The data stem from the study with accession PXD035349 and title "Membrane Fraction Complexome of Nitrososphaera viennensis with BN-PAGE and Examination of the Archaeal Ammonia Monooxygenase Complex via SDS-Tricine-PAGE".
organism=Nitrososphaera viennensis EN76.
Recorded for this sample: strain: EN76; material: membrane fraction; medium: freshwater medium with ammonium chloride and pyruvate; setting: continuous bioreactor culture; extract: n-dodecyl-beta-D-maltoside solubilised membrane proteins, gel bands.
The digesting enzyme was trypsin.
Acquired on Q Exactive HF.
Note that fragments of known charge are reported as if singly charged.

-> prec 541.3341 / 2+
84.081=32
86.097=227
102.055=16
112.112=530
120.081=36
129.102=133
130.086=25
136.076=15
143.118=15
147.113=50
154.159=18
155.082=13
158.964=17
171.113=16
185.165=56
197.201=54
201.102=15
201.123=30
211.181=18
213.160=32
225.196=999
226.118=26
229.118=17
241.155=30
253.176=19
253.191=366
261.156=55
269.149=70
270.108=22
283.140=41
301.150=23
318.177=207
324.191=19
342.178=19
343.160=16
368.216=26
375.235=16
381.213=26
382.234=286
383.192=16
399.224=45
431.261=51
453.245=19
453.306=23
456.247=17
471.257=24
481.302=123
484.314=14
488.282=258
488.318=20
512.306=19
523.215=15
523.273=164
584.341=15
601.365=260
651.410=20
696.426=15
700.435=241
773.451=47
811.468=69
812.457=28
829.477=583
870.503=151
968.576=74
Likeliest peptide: (+26)-LLEVLGIGNK
Match probability: 30%
Neutral mass: 1080.654 Da
Peak annotations: 84.081 [immonium K-NH3], 86.097 [immonium L/I], 102.055 [immonium E], 112.112 [a1+], 129.102 [y1-H2O+], 130.086 [y1-NH3+], 143.118 [LG-CO internal], 147.113 [y1+], 171.113 [LG internal], 185.165 [VL-CO internal], 201.123 [EV-CO internal], 213.160 [VL internal], 225.196 [a2+], 229.118 [EV internal], 253.191 [b2+], 261.156 [y2+], 301.150 [y3-NH3+], 318.177 [y3+], 342.178 [GIGN internal], 382.234 [b3+], 399.224 [EVLG internal], 431.261 [y4+], 453.306 [a4+], 471.257 [y5-NH3+], 481.302 [b4+], 488.282 [y5+], 584.341 [y6-NH3+], 601.365 [y6+], 651.410 [b6+], 700.435 [y7+], 811.468 [y8-H2O+], 812.457 [y8-NH3+], 829.477 [y8+]